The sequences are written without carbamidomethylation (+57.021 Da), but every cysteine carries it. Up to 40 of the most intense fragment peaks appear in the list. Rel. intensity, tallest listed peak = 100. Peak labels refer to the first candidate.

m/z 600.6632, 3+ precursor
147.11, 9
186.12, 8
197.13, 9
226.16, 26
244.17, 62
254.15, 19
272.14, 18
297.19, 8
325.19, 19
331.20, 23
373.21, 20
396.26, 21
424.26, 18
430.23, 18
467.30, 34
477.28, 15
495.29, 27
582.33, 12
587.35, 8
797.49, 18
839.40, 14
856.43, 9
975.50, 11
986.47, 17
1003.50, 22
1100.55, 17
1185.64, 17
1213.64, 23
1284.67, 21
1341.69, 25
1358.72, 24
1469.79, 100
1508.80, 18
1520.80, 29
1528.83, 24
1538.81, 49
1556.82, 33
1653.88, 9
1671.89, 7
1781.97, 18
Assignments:
- 147.11: y1
- 244.17: y2
- 331.20: y3
- 587.35: y6
- 797.49: y8
- 272.14: b2
- 856.43: b7
- 1003.50: b8
- 1100.55: b9
- 1213.64: b10
- 1284.67: b11
- 1341.69: b12
- 1469.79: b13
- 1556.82: b14
- 1653.88: b15
- 226.16: y2-18
- 839.40: b7-17
- 986.47: b8-17
- 1538.81: b14-18
- 975.50: a8
- 1185.64: a10
- 1528.83: a14
- 186.12: int(GK)
- 467.30: int(PIAGK)
Ranked matches: {"RDEREVAFPIAGKSPK": "99%"}
Chemical formula: C79H130N24O24 | Intensity explained: 68% | Bonds covered: 10 of 15 | From protein: Acetyl-CoA hydrolase (acer-1, Q18599) | Residues: 24-39 | Species: Caenorhabditis elegans | Precursor neutral mass: 1798.968 Da | Cleavage: one end was not made by the enzyme

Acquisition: The biological source of the sample is Caenorhabditis elegans. Experimental condition: strain: syp-4::ha(ie29); gfp::cosa-1(meIs8); genotype: HA-tagged SYP-4, GFP-tagged COSA-1; material: meiotic nuclei from germline; time: young adult (48 hours after L1); medium: peptone-enriched nematode growth medium with E. coli OP50; treatment: bait: anti-HA antibody (SYP-4::HA); extract: anti-HA immunoprecipitation, in-gel digestion. The protease here was chymotrypsin.